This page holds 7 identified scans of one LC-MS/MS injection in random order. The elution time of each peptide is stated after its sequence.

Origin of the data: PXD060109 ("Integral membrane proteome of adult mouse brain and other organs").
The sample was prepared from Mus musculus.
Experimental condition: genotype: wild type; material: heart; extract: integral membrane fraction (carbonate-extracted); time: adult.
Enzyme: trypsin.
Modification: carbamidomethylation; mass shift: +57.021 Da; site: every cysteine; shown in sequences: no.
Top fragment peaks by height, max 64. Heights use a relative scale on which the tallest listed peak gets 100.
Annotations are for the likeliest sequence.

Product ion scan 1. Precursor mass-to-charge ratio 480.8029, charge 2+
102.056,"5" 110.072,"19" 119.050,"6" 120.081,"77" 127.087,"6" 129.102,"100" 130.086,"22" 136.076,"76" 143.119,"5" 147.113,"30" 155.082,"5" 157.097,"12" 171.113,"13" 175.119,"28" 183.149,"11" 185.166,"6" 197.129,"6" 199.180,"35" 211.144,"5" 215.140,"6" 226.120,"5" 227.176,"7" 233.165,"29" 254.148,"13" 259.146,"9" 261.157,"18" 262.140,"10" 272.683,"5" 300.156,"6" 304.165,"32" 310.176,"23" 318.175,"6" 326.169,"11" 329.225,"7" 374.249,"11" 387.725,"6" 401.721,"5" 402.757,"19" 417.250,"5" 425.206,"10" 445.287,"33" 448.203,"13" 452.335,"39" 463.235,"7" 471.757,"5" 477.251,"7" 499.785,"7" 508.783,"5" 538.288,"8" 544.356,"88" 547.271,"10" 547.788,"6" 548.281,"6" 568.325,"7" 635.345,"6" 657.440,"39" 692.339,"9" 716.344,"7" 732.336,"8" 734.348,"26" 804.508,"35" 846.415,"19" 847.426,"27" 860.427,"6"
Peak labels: 129.10 a2 | 544.36 y5 | 120.08 imm. F | 657.44 y6 | 804.51 y7 | 445.29 y4 | 304.17 b3 | 233.17 internal-FI-CO | 175.12 y1 | 402.76 y7++ | 261.16 internal-FI | 171.11 internal-VA | 157.10 b2 | 374.25 y3 | 329.23 y6++ | 143.12 internal-VA-CO | 272.68 y5++ | 417.25 b4
Ranked matches:
1) GVFIVAAKR: almost certain
tR = 54.7 min

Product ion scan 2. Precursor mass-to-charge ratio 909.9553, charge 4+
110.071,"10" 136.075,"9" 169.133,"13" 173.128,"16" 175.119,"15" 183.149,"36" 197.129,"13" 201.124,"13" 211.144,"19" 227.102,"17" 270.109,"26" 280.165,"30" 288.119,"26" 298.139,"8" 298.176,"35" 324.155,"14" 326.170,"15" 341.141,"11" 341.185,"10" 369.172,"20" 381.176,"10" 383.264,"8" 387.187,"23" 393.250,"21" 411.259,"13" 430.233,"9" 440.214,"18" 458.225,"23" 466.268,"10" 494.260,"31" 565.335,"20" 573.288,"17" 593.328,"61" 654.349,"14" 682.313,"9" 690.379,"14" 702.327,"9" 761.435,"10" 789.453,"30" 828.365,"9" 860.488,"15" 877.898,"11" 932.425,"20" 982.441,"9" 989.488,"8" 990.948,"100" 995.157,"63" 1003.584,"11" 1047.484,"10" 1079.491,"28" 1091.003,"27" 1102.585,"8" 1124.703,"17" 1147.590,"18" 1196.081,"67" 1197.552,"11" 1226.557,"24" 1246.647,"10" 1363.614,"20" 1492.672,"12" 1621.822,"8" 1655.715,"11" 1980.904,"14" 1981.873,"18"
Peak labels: 990.95 y16++ | 1196.08 y20++ | 995.16 y26+++ | 593.33 internal-PPEGLV | 183.15 internal-PI-CO | 298.18 internal-PIS | 494.26 internal-PPEGL | 280.17 internal-PIS-H2O | 1079.49 y9 | 1091.00 y18++ | 288.12 b3 | 270.11 b3-H2O | 1226.56 y10 | 387.19 b4 | 458.23 b5 | 369.17 b4-H2O | 1363.61 y11 | 932.43 y8 | 211.14 internal-PI | 440.21 b5-H2O | 1147.59 b12 | 227.10 internal-PE | 573.29 y5 | 173.13 internal-TV-CO | 175.12 y1 | 326.17 internal-PEV | 1980.90 y16 | 324.16 internal-PPE | 654.35 b7 | 197.13 internal-PV | 169.13 internal-PV-CO | 201.12 internal-TV | 411.26 internal-PISI | 1492.67 y12 | 877.90 y14++ | 1655.72 y13 | 110.07 imm. H | 1047.48 y17++ | 381.18 internal-PPEG | 430.23 a5 | 682.31 y11++ | 982.44 y16-NH3++ | 702.33 y6 | 136.08 imm. Y | 828.37 y13++
Ranked matches:
1) ADTVAPVPPEGLVPISIPEVYEHFFTEEGFGHR: almost certain
tR = 140.3 min

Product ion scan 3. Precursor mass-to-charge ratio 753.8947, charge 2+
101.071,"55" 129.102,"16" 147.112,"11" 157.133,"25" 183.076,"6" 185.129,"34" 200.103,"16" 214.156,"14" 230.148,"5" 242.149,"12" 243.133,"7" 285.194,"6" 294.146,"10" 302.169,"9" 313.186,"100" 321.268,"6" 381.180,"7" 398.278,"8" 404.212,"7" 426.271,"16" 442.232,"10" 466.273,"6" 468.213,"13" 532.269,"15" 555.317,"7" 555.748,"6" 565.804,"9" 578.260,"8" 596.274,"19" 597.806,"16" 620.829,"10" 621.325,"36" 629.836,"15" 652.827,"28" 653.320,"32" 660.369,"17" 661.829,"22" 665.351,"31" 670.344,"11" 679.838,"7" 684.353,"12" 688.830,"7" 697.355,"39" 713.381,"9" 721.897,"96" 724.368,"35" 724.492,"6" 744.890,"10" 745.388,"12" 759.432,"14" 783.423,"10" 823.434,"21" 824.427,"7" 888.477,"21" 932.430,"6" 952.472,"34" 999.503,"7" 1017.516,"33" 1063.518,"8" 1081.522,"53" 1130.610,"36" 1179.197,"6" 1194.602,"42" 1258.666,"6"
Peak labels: 313.19 b3 | 721.90 precursor-CH4SO++ | 101.07 imm. Q | 1081.52 y9 | 1194.60 y10 | 697.36 y12++ | 1130.61 y10-CH4SO | 724.37 y6 | 185.13 b2 | 952.47 y8 | 1017.52 y9-CH4SO | 653.32 y11-NH3++ | 665.35 y12-CH4SO++ | 652.83 y11-H2O++ | 157.13 a2 | 661.83 y11++ | 888.48 y8-CH4SO | 823.43 y7 | 596.27 y5 | 660.37 y6-CH4SO | 597.81 y10++ | 426.27 b4 | 200.10 internal-AQ | 129.10 y1-H2O | 532.27 y5-CH4SO | 629.84 y11-CH4SO++ | 214.16 internal-QL-CO | 759.43 y7-CH4SO | 468.21 y4 | 242.15 internal-QL | 745.39 precursor-NH3++ | 684.35 b6 | 147.11 y1 | 744.89 precursor-H2O++ | 294.15 y2 | 783.42 b7 | 442.23 internal-AQLE | 565.80 y10-CH4SO++ | 1063.52 y9-H2O | 398.28 a4 | 578.26 y5-H2O | 555.32 b5 | 243.13 internal-LE | 404.21 y4-CH4SO | 688.83 y12-NH3++ | 381.18 y3 | 285.19 a3 | 1258.67 y11-CH4SO | 230.15 y2-CH4SO
Ranked matches:
1) IAQLEEVKQSSM(ox)K: almost certain
tR = 47.0 min

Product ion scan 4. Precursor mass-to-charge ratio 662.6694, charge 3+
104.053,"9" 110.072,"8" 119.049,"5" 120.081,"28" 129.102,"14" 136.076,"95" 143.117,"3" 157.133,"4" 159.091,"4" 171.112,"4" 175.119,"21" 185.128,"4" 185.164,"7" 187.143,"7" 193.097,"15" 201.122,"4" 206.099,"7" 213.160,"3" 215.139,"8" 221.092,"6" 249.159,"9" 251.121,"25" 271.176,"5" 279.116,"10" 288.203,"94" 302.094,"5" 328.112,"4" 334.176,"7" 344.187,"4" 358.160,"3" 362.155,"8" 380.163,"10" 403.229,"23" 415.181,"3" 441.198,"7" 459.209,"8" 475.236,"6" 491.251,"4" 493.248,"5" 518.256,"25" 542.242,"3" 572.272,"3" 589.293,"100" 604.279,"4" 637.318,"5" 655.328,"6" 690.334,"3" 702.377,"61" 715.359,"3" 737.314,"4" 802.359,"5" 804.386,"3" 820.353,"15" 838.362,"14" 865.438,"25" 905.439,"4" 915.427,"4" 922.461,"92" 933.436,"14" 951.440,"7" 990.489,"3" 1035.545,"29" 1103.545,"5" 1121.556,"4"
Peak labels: 589.29 y5 | 136.08 imm. Y | 288.20 y2 | 922.46 y8 | 702.38 y6 | 1035.55 y9 | 120.08 imm. F | 518.26 y4 | 865.44 y7 | 251.12 a2 | 403.23 y3 | 175.12 y1 | 820.35 b7-H2O | 193.10 internal-GY-CO | 838.36 b7 | 933.44 b8-H2O | 279.12 b2 | 380.16 b3 | 104.05 imm. M | 215.14 internal-TL | 459.21 internal-TLED | 362.16 b3-H2O | 334.18 internal-LGY | 951.44 b8 | 187.14 internal-TL-CO | 475.24 b4-H2O | 221.09 internal-GY | 271.18 y2-NH3 | 1103.55 b10-H2O | 493.25 b4 | 737.31 b6 | 905.44 y8-NH3 | 604.28 b5-H2O | 185.13 internal-IA | 171.11 internal-LG | 491.25 internal-FTLE | 157.13 internal-IA-CO | 1121.56 b10 | 415.18 internal-IADD | 572.27 y5-NH3 | 358.16 internal-LED | 143.12 internal-LG-CO
Ranked matches:
1) MFTLEDTLLGYIADDLR: almost certain
tR = 146.1 min

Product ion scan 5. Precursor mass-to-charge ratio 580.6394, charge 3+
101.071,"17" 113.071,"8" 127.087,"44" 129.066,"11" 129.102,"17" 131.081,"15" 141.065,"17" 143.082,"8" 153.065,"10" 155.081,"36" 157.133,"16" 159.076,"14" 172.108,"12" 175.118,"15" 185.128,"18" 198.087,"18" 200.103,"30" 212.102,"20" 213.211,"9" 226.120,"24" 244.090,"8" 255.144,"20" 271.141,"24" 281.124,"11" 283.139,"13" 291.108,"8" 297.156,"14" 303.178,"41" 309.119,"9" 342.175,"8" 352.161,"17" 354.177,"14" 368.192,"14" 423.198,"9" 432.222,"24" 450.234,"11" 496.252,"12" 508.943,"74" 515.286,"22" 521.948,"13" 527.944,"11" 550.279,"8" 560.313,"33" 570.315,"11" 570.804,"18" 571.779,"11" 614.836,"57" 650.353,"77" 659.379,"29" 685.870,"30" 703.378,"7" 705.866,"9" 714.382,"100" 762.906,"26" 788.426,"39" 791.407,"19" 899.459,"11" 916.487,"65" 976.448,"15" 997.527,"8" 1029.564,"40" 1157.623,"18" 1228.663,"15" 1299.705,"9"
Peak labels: 714.38 y13++ | 650.35 y11++ | 508.94 y14+++ | 916.49 y7 | 614.84 y10++ | 127.09 internal-GP-CO | 303.18 y2 | 1029.56 y8 | 788.43 y6 | 155.08 internal-GP | 560.31 y4 | 685.87 y12++ | 200.10 internal-AQ | 659.38 y5 | 762.91 y14++ | 226.12 internal-PGA | 271.14 internal-AAQ | 432.22 y3 | 515.29 y8++ | 212.10 internal-GPG | 791.41 y15++ | 1157.62 y9 | 198.09 b3-H2O | 570.80 y9-NH3++ | 352.16 b5-H2O | 101.07 imm. Q | 141.07 b2-H2O | 175.12 y1 | 131.08 a2 | 1228.66 y10 | 368.19 internal-PGAAA | 159.08 b2 | 297.16 internal-PGAA | 283.14 internal-GPGA | 172.11 internal-AQ-CO | 496.25 internal-PGAAAQ | 450.23 y7-NH3++ | 570.32 y9-H2O++ | 899.46 y7-NH3 | 527.94 y15+++ | 129.07 internal-GA | 423.20 b6-H2O | 705.87 y13-NH3++ | 1299.71 y11 | 342.18 internal-AAAQ | 143.08 internal-AA
Ranked matches:
1) ASGPGAAAQIQEVKEQR: almost certain
tR = 52.5 min

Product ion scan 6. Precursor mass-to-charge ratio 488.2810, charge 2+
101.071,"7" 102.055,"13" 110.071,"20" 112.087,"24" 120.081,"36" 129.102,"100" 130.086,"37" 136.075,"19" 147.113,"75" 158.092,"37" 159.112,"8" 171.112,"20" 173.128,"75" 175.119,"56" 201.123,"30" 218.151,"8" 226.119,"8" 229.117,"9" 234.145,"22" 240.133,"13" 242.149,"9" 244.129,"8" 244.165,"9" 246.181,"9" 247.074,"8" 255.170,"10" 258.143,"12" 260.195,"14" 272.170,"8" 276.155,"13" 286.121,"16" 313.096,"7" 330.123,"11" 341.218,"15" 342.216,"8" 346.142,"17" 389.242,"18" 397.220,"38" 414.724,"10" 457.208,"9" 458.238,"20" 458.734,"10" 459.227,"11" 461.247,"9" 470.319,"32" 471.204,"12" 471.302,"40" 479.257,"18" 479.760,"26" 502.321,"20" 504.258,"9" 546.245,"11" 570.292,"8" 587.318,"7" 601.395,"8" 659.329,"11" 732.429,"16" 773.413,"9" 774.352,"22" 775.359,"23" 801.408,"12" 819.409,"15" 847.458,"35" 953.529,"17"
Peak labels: 129.10 y1-H2O | 147.11 y1 | 130.09 y1-NH3 | 847.46 y7 | 479.76 precursor-NH3++ | 502.32 y4 | 389.24 y3 | 346.14 internal-DMV | 732.43 y6 | 102.06 imm. E | 276.16 y2 | 258.14 y2-H2O | 459.23 internal-DMVI | 457.21 b4-NH3 | 226.12 b2-H2O | 570.29 b5-NH3 | 244.13 b2 | 601.40 y5 | 587.32 b5
Ranked matches:
1) KDMVILEK: almost certain
tR = 51.6 min

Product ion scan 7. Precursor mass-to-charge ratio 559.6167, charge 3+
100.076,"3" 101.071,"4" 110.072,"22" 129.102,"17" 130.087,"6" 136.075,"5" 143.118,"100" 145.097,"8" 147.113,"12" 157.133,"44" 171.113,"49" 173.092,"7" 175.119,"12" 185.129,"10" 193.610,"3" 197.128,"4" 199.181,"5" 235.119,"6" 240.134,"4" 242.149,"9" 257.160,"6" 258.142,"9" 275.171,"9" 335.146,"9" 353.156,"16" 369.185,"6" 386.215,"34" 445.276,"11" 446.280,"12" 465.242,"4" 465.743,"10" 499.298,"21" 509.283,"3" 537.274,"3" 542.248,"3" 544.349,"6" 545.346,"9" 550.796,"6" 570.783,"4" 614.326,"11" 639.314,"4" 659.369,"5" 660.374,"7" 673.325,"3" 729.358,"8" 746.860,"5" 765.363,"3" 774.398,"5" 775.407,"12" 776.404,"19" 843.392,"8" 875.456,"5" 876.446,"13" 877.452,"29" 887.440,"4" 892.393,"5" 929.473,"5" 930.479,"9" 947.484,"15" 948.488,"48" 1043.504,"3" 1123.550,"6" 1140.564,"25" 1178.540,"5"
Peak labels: 948.49 b9 | 157.13 a2 | 386.22 y3 | 1140.56 y10 | 110.07 imm. H | 499.30 y4 | 353.16 internal-SQH | 175.12 y1 | 614.33 y5 | 465.74 b9-H2O++ | 185.13 b2 | 930.48 b9-H2O | 335.15 internal-SQH-H2O | 729.36 y6 | 843.39 y7 | 1123.55 y10-NH3 | 369.19 y3-NH3 | 1178.54 b11 | 746.86 y13++ | 639.31 y11++ | 570.78 y10++ | 101.07 imm. Q | 537.27 b5 | 509.28 a5 | 193.61 y3++ | 1043.50 y9
Ranked matches:
1) ALSQHPTVNDDLPNR: almost certain
tR = 55.4 min